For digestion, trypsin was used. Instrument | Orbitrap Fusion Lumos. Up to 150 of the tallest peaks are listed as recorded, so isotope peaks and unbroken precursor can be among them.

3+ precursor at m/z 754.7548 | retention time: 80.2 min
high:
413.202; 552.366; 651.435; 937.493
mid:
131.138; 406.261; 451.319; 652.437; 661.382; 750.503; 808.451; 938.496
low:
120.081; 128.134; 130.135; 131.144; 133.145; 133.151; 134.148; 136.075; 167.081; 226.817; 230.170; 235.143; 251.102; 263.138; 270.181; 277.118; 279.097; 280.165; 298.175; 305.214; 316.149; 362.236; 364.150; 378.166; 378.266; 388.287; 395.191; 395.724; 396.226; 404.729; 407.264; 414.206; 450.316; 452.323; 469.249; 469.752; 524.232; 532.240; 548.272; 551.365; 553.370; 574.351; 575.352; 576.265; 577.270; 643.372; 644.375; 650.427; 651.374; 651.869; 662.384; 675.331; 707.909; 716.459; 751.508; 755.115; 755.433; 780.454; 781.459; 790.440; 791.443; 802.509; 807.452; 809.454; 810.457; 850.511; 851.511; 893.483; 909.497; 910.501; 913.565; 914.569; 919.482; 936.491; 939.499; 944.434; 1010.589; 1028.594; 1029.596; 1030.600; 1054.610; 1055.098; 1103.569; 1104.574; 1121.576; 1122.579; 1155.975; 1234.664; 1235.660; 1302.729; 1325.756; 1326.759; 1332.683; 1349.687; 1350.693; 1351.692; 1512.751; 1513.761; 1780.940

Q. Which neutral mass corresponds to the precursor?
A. 2261.243 Da, obtained as 3 × (m/z − 1.00728).

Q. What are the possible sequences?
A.
1. (+304.21)-TPASFEPSIDYVVTK(+304.21) - 99%

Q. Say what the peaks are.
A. 120.08 (immonium F), 128.13 (reporter ion), 130.14 (reporter ion), 131.14 (reporter ion), 131.14 (reporter ion), 133.15 (reporter ion), 133.15 (reporter ion), 134.15 (reporter ion), 136.08 (immonium Y), 235.14 (internal YV-28), 251.10 (internal DY-28), 263.14 (internal YV), 277.12 (internal FE), 279.10 (internal DY), 280.17 (internal PSI-18), 298.18 (internal PSI), 305.21 (tag ion), 316.15 (internal SID), 364.15 (internal SFE), 378.17 (internal DYV), 378.27 (a1), 406.26 (b1), 407.26 (b1 M+1), 413.20 (internal PSID), 414.21 (internal PSID M+1), 451.32 (y1), 452.32 (y1 M+1), 532.24 (internal PASFE), 552.37 (y2), 553.37 (y2 M+1), 574.35 (b3), 575.35 (b3 M+1), 576.27 (internal PSIDY), 577.27 (internal PSIDY M+1), 643.37 (b4-18), 644.38 (b4-18 M+1), 651.44 (y3), 652.44 (y3 M+1), 661.38 (b4), 662.38 (b4 M+1), 675.33 (internal PSIDYV), 750.50 (y4), 751.51 (y4 M+1), 780.45 (a5), 781.46 (a5 M+1), 790.44 (b5-18), 791.44 (b5-18 M+1), 808.45 (b5), 809.45 (b5 M+1), 810.46 (b5 M+2), 909.50 (a6), 910.50 (a6 M+1), 913.57 (y5), 914.57 (y5 M+1), 919.48 (b6-18), 937.49 (b6), 938.50 (b6 M+1), 939.50 (b6 M+2), 1010.59 (y6-18), 1028.59 (y6), 1029.60 (y6 M+1), 1030.60 (y6 M+2), 1103.57 (b8-18), 1104.57 (b8-18 M+1), 1121.58 (b8), 1122.58 (b8 M+1), 1234.66 (b9), 1235.66 (b9 M+1), 1325.76 (y9), 1326.76 (y9 M+1), 1349.69 (b10), 1350.69 (b10 M+1), 1351.69 (b10 M+2), 1512.75 (b11), 1513.76 (b11 M+1)

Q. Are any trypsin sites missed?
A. No.